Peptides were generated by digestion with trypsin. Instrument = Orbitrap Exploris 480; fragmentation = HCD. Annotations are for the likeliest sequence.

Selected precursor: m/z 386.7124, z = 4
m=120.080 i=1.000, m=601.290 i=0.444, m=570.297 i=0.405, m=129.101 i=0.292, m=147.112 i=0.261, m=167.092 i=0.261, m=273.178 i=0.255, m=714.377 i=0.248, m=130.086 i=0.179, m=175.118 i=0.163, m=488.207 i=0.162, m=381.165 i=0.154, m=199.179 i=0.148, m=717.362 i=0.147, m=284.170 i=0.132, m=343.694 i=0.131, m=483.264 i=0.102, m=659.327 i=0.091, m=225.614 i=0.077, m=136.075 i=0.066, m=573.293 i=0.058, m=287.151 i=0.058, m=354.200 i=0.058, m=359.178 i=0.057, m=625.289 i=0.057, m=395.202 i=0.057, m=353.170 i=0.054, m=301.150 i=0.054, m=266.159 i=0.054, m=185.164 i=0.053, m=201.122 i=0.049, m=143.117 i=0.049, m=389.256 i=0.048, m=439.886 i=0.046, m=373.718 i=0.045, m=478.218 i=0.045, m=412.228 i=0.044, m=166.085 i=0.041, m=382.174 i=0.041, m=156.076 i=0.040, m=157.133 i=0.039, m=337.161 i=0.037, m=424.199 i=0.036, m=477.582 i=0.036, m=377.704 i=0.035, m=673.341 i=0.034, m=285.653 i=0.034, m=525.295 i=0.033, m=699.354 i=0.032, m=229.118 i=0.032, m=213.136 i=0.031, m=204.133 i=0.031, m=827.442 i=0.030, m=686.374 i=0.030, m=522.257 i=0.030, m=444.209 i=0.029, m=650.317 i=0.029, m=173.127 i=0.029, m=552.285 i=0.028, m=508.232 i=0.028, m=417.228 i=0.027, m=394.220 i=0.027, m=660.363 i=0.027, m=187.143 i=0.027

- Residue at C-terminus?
  It is lysine (K).

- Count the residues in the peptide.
  The peptide is 13 residues long.

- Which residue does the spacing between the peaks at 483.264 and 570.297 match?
  Gap 87.033: serine (S), residue mass 87.032.

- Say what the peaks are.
  147.112 -> y1 +K | 284.170 -> y2 +H | 412.228 -> y3 +Q | 483.264 -> y4 +A | 570.297 -> y5 +S | 285.653 -> y5++ | 717.362 -> y6 +F | 659.327 -> y11++ | 439.886 -> y11+++ | 477.582 -> y12+++ +L | 714.377 -> b6 | 699.354 -> b12++ | 129.101 -> y1-H2O | 130.086 -> y1-NH3 | 266.159 -> y2-H2O | 394.220 -> y3-H2O | 395.202 -> y3-NH3 | 552.285 -> y5-H2O | 650.317 -> y11-H2O++ | 199.179 -> a2 | 173.127 -> int. LS-CO | 201.122 -> int. LS | 337.161 -> int. AQH | 488.207 -> int. SRDE | 120.080 -> F immonium

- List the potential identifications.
  ILSRDELFSAQHK
Probability: 0.99